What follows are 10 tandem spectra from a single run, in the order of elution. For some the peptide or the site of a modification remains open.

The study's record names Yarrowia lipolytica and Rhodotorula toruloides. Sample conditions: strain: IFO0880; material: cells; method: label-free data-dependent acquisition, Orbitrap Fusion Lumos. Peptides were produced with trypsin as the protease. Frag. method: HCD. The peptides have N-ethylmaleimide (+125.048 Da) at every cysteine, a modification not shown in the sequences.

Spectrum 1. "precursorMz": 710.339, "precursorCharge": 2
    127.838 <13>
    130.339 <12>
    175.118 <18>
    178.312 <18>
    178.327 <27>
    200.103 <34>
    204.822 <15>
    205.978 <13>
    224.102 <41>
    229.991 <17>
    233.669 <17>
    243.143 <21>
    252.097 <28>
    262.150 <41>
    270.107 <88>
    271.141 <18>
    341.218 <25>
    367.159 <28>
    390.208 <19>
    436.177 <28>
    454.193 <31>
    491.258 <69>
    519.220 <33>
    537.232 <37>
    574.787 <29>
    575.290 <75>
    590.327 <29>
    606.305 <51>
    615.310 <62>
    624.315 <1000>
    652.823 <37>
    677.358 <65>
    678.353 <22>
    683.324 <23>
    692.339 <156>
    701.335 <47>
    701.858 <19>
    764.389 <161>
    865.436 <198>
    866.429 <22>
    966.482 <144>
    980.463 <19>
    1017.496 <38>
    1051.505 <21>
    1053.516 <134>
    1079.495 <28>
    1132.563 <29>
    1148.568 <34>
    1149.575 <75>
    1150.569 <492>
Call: DGPPSTTSSVTQSR
How sure: 99%
Mods: none
Elemental formula: C56H94N18O25
Theoretical neutral mass: 1418.6638 Da
Bond coverage: 13 of 13
Measured neutral mass: 1418.663 Da
Assigned peaks:
- 175.118: y(1)
- 262.150: y(2)
- 390.208: y(3)
- 491.258: y(4)
- 590.327: y(5)
- 677.358: y(6)
- 764.389: y(7)
- 865.436: y(8)
- 966.482: y(9)
- 1053.516: y(10)
- 1150.569: y(11)
- 624.315: y(12)++
- 652.823: y(13)++
- 270.107: b(3)
- 367.159: b(4)
- 454.193: b(5)
- 1132.563: y(11)-H2O
- 615.310: y(12)-H2O++
- 252.097: b(3)-H2O
- 436.177: b(5)-H2O
- 537.232: b(6)-H2O
- 701.335: parent-H2O++

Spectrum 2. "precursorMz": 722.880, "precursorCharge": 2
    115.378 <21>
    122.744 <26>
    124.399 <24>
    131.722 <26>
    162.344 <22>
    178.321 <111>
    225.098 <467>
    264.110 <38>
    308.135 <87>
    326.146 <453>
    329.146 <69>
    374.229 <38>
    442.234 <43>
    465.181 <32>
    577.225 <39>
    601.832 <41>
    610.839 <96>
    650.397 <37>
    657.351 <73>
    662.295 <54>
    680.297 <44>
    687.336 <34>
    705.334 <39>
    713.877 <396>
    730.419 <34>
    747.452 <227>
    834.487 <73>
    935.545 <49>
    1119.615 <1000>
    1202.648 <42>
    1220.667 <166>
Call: SHTPSTSPPPPLAR
How sure: 90%
Mods: none
Elemental formula: C63H101N19O20
Theoretical neutral mass: 1443.7470 Da
Bond coverage: 6 of 13
Measured neutral mass: 1443.745 Da
Assigned peaks:
- 650.397: y(6)
- 747.452: y(7)
- 374.229: y(7)++
- 834.487: y(8)
- 935.545: y(9)
- 1119.615: y(11)
- 1220.667: y(12)
- 610.839: y(12)++
- 225.098: b(2)
- 326.146: b(3)
- 730.419: y(7)-NH3
- 1202.648: y(12)-H2O
- 601.832: y(12)-H2O++
- 308.135: b(3)-H2O
- 680.297: b(7)-H2O
- 713.877: parent-H2O++

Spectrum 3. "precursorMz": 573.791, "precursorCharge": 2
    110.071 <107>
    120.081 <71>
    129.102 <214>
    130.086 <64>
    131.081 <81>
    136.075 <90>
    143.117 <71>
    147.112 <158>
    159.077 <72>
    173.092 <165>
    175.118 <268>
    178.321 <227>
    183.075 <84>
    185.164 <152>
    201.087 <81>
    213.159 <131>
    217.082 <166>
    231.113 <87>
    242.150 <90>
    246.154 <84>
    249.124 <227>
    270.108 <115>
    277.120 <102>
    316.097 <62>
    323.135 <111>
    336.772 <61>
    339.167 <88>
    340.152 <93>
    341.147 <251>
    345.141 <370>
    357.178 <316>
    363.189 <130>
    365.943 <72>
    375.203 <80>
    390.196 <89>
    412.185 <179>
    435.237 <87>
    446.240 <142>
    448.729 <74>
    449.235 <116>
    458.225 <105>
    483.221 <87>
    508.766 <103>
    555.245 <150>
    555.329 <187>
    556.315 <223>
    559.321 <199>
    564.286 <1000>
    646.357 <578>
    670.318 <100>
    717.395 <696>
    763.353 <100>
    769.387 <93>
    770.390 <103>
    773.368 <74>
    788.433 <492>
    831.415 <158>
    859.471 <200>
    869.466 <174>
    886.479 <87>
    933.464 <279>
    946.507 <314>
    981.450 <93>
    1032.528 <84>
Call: EASAAASLAEAR
How sure: 99%
Mods: none
Elemental formula: C46H79N15O19
Theoretical neutral mass: 1145.5677 Da
Bond coverage: 10 of 11
Measured neutral mass: 1145.567 Da
Assigned peaks:
- 175.118: y(1)
- 246.154: y(2)
- 375.203: y(3)
- 446.240: y(4)
- 559.321: y(5)
- 646.357: y(6)
- 717.395: y(7)
- 788.433: y(8)
- 859.471: y(9)
- 946.507: y(10)
- 201.087: b(2)
- 183.075: b(2)-H2O
- 270.108: b(3)-H2O
- 341.147: b(4)-H2O
- 412.185: b(5)-H2O
- 483.221: b(6)-H2O
- 173.092: a(2)

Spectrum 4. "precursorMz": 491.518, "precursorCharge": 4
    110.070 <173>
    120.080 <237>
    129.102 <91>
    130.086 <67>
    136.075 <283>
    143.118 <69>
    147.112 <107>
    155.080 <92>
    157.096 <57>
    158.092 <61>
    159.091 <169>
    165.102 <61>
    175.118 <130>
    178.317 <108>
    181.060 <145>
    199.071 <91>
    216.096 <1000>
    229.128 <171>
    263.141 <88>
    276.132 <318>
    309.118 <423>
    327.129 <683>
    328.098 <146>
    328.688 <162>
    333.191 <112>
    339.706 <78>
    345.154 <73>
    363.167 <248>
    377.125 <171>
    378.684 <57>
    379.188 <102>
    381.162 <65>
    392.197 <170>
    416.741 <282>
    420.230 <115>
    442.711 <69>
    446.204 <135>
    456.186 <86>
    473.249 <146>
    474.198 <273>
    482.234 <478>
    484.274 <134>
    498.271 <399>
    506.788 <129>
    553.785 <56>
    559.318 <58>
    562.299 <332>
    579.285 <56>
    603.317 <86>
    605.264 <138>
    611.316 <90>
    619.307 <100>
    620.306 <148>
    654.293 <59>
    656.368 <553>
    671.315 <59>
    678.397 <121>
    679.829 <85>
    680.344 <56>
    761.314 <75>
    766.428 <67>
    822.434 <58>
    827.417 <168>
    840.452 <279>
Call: RKPAPGAPGYQPSPAEIAR
How sure: 90%
Mods: none
Elemental formula: C87H139N27O25
Theoretical neutral mass: 1962.0435 Da
Bond coverage: 7 of 18
Measured neutral mass: 1962.043 Da
Assigned peaks:
- 175.118: y(1)
- 559.318: y(5)
- 656.368: y(6)
- 328.688: y(6)++
- 840.452: y(8)
- 678.397: b(7)
- 339.706: b(7)++
- 416.741: b(9)++
- 498.271: b(10)++
- 562.299: b(11)++
- 158.092: y(1)-NH3
- 229.128: y(2)-NH3
- 822.434: y(8)-H2O
- 553.785: b(11)-NH3++
- 446.204: internal-PGYQ
- 136.075: imm. Y

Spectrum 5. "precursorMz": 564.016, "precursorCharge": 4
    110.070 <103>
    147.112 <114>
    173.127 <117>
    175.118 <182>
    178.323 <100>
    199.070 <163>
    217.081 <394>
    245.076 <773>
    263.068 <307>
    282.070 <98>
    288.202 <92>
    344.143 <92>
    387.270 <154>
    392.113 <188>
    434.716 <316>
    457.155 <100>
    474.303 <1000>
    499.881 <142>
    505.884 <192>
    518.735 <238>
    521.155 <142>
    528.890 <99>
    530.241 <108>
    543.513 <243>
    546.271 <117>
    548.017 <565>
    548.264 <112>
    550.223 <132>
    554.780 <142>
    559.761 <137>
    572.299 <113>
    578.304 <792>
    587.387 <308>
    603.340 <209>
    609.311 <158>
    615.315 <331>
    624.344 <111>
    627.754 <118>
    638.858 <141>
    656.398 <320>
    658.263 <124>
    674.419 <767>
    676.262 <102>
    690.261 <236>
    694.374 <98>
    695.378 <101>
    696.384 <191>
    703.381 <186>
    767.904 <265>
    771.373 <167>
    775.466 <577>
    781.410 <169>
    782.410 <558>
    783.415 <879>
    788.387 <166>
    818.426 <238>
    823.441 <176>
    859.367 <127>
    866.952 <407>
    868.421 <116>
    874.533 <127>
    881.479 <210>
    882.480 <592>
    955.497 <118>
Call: M(ox)DEEPTEEAHGHVTSISVLR
How sure: 99%
Mods: oxidation on M1
Elemental formula: C93H149N27O36S
Theoretical neutral mass: 2252.0379 Da
Bond coverage: 16 of 19
Measured neutral mass: 2252.035 Da
Assigned peaks:
- 175.118: y(1)
- 288.202: y(2)
- 387.270: y(3)
- 474.303: y(4)
- 587.387: y(5)
- 674.419: y(6)
- 775.466: y(7)
- 874.533: y(8)
- 603.340: y(11)++
- 638.858: y(12)++
- 703.381: y(13)++
- 767.904: y(14)++
- 818.426: y(15)++
- 866.952: y(16)++
- 578.304: y(16)+++
- 263.068: b(2)
- 392.113: b(3)
- 521.155: b(4)
- 690.261: b(12)++
- 694.374: y(13)-H2O++
- 199.070: b(2)-CH4SO
- 457.155: b(4)-CH4SO
- 548.017: parent-CH4SO++++
- 559.761: parent-NH3++++
- 217.081: internal-DE-CO
- 245.076: internal-DE
- 110.070: imm. H
- 548.264: parent-CH4SO++++ isotope

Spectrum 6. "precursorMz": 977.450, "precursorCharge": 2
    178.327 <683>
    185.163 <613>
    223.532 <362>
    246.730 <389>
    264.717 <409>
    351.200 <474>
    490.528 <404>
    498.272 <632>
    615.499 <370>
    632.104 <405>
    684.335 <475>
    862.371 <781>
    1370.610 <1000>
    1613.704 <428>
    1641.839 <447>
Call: IVQNESDQNNQGEFGFK
How sure: 90%
Mods: none
Elemental formula: C83H124N24O31
Theoretical neutral mass: 1952.8864 Da
Bond coverage: 5 of 16
Measured neutral mass: 1952.885 Da
Assigned peaks:
- 351.200: y(3)
- 498.272: y(4)
- 684.335: y(6)
- 1370.610: y(12)
- 1613.704: y(14)
- 862.371: y(15)-H2O++
- 185.163: a(2)

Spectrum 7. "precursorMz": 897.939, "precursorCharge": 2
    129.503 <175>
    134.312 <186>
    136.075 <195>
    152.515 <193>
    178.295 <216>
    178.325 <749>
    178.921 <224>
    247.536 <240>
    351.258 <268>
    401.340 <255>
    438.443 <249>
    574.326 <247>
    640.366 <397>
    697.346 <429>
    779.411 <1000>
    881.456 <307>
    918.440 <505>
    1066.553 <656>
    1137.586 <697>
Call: VSDAEGVAGQALAEAGHGR
How sure: 60%
Measured neutral mass: 1793.863 Da
Assigned peaks:
- 697.346: y(7)
- 881.456: y(9)
- 1066.553: y(11)
- 1137.586: y(12)

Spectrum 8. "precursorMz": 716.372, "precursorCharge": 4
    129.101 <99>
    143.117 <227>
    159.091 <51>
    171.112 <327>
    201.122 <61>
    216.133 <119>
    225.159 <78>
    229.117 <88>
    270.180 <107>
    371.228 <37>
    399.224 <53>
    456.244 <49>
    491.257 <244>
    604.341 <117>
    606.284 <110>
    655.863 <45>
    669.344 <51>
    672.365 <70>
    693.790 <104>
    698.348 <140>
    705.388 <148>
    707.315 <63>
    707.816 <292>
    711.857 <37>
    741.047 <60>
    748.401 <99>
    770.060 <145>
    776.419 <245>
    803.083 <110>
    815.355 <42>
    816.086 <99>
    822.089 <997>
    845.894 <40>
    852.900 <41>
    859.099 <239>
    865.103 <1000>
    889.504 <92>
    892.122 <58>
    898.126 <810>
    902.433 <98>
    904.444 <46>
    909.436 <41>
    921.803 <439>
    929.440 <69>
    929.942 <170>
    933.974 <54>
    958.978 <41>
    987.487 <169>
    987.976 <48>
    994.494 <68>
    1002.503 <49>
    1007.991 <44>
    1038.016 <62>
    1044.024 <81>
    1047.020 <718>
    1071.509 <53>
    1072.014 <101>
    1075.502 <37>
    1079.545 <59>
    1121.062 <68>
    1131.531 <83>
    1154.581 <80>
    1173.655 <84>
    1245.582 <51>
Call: VAVEGVSKPEAGNEGGAHGNLLATLSTQR
How sure: 99%
Mods: none
Elemental formula: C120H200N38O43
Theoretical neutral mass: 2861.4631 Da
Bond coverage: 17 of 28
Measured neutral mass: 2861.459 Da
Assigned peaks:
- 491.257: y(4)
- 604.341: y(5)
- 705.388: y(6)
- 776.419: y(7)
- 889.504: y(8)
- 1173.655: y(11)
- 655.863: y(12)++
- 748.401: y(15)++
- 933.974: y(19)++
- 1047.020: y(21)++
- 698.348: y(21)+++
- 741.047: y(22)+++
- 1154.581: y(23)++
- 770.060: y(23)+++
- 803.083: y(24)+++
- 822.089: y(25)+++
- 865.103: y(26)+++
- 898.126: y(27)+++
- 921.803: y(28)+++
- 171.112: b(2)
- 270.180: b(3)
- 399.224: b(4)
- 456.244: b(5)
- 987.487: b(21)++
- 1044.024: b(22)++
- 1079.545: b(23)++
- 1038.016: y(21)-H2O++
- 1121.062: b(24)-H2O++
- 143.117: a(2)
- 371.228: a(4)
- 201.122: internal-LS
- 216.133: internal-SK
- 229.117: internal-VE

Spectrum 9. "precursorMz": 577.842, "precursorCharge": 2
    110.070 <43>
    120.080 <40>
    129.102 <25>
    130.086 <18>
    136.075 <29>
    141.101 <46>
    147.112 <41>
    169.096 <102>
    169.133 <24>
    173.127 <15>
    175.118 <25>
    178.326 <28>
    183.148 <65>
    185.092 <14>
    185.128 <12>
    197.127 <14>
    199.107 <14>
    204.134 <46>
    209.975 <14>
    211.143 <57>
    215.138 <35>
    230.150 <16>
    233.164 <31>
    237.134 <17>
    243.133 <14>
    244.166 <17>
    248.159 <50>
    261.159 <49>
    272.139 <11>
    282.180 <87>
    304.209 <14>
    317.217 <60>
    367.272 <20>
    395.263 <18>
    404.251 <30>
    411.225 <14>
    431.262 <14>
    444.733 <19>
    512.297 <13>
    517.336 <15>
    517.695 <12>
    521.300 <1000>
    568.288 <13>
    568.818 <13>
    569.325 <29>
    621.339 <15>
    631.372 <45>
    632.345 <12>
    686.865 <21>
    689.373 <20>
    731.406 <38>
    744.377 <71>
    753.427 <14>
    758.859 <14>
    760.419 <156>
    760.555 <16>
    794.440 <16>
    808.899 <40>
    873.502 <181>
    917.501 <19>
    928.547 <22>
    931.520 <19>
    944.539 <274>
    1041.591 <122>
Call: IPAIENLGVTK
How sure: 99%
Mods: none
Elemental formula: C52H91N13O16
Theoretical neutral mass: 1153.6707 Da
Bond coverage: 9 of 10
Measured neutral mass: 1153.669 Da
Assigned peaks:
- 147.112: y(1)
- 248.159: y(2)
- 404.251: y(4)
- 517.336: y(5)
- 631.372: y(6)
- 760.419: y(7)
- 873.502: y(8)
- 944.539: y(9)
- 1041.591: y(10)
- 521.300: y(10)++
- 211.143: b(2)
- 282.180: b(3)
- 395.263: b(4)
- 129.102: y(1)-H2O
- 130.086: y(1)-NH3
- 230.150: y(2)-H2O
- 512.297: y(10)-H2O++
- 183.148: a(2)
- 367.272: a(4)
- 569.325: parent-NH3++
- 141.101: internal-PA-CO
- 169.096: internal-PA
- 185.128: internal-AI
- 215.138: internal-IE-CO
- 243.133: internal-IE
- 411.225: internal-PAIE

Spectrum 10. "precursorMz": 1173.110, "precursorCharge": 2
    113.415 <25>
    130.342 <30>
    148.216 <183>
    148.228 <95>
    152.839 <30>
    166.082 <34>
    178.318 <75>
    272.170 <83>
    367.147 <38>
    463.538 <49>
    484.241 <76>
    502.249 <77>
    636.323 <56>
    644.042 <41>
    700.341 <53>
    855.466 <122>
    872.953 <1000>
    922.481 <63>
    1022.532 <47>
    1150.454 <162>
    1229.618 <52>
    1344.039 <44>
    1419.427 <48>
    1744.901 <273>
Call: SVDSLVPPAHLTGTDFPLPEPR
How sure: 90%
Mods: none
Elemental formula: C106H165N27O33
Theoretical neutral mass: 2344.2063 Da
Bond coverage: 6 of 21
Measured neutral mass: 2344.205 Da
Assigned peaks:
- 272.170: y(2)
- 855.466: y(7)
- 1229.618: y(11)
- 1744.901: y(16)
- 872.953: y(16)++
- 922.481: y(17)++
- 1022.532: y(19)++
- 502.249: b(5)
- 484.241: b(5)-H2O